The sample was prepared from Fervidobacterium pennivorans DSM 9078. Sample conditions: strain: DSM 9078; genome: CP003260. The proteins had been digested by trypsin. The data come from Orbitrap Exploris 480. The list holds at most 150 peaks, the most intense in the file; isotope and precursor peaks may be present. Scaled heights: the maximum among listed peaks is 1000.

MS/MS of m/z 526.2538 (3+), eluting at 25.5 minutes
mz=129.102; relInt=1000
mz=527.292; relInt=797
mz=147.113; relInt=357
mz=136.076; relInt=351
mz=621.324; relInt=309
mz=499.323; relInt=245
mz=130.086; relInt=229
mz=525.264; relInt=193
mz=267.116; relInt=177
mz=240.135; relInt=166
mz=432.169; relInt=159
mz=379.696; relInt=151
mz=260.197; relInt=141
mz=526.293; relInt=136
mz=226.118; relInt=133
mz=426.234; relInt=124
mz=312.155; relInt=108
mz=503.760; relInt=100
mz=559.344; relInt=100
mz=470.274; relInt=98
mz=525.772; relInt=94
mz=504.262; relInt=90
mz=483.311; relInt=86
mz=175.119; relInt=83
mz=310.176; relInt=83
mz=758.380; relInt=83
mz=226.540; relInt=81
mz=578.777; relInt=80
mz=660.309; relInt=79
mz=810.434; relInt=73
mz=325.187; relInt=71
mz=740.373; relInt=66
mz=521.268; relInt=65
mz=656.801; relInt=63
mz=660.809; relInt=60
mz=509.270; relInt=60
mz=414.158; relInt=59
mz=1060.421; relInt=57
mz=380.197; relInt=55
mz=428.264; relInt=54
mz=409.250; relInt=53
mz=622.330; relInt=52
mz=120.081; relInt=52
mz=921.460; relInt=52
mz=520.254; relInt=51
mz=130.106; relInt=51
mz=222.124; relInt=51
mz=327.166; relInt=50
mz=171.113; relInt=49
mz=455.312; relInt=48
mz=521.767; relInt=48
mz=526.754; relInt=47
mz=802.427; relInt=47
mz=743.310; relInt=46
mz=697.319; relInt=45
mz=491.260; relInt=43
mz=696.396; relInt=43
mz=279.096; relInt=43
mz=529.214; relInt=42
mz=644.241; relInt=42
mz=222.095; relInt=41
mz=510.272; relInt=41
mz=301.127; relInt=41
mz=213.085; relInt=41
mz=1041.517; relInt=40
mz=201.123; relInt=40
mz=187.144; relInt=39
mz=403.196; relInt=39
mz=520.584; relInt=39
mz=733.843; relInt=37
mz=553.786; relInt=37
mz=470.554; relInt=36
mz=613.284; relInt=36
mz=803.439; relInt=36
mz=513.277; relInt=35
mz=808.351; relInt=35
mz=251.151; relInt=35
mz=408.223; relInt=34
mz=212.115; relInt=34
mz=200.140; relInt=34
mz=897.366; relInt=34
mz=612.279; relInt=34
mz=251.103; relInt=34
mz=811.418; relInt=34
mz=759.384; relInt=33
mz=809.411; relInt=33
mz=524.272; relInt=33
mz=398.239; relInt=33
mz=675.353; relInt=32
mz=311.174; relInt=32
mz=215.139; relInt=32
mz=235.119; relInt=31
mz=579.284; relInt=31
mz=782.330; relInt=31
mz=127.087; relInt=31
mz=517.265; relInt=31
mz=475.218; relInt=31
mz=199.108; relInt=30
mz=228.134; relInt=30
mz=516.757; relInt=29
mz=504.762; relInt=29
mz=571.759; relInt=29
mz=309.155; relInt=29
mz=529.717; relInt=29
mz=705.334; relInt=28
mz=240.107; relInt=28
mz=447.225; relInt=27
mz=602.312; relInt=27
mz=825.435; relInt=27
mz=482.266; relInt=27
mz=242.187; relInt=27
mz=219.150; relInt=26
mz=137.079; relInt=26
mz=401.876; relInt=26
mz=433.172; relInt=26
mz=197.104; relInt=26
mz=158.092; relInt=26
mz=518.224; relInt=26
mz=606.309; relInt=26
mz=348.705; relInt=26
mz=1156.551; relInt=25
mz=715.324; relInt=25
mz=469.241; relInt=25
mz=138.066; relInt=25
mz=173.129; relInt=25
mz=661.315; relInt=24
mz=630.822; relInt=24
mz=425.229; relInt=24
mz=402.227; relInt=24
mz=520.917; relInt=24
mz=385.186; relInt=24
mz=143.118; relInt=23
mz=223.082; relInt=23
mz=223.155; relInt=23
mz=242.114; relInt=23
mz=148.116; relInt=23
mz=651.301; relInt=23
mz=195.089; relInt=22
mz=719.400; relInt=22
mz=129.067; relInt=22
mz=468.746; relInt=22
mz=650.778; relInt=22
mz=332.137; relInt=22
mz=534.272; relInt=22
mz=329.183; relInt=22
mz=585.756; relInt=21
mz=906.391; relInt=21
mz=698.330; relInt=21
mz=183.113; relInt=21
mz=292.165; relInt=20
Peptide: EKYDSEEHGIELK 0.99
Calculated monoisotopic mass: 1575.7417 Da; Precursor error: -1.3 ppm; Matched intensity: 34%; Bonds covered: 7 of 12; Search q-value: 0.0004; Organism: Fervidobacterium pennivorans; Measured neutral mass: 1575.740 Da; Order not fixed by the main ion series: E1-K2, S5-E7, G9-E11
Annotated peaks: 129.102 is y1-H2O; 130.086 is y1-NH3; 130.106 is y1-H2O isotope; 136.076 is Imm-Y; 137.079 is Imm-Y isotope; 147.113 is y1; 148.116 is y1 isotope; 240.135 is b2-H2O; 242.187 is y2-H2O; 260.197 is y2; 348.705 is y6++; 403.196 is b3-H2O; 432.169 is b7-H2O++; 468.746 is y8-H2O++; 518.224 is b4-H2O; 520.254 is p-H2O+++; 520.584 is p-H2O+++ isotope; 520.917 is p-H2O+++ 2nd isotope; 521.268 is y9++; 521.767 is y9++ isotope; 529.214 is b9-H2O++; 529.717 is b9-H2O++ isotope; 559.344 is y5; 578.777 is y10++; 579.284 is y10++ isotope; 585.756 is b10-H2O++; 651.301 is y11-H2O++; 660.309 is y11++; 660.809 is y11++ isotope; 661.315 is y11++ 2nd isotope; 696.396 is y6; 1041.517 is y9; 1156.551 is y10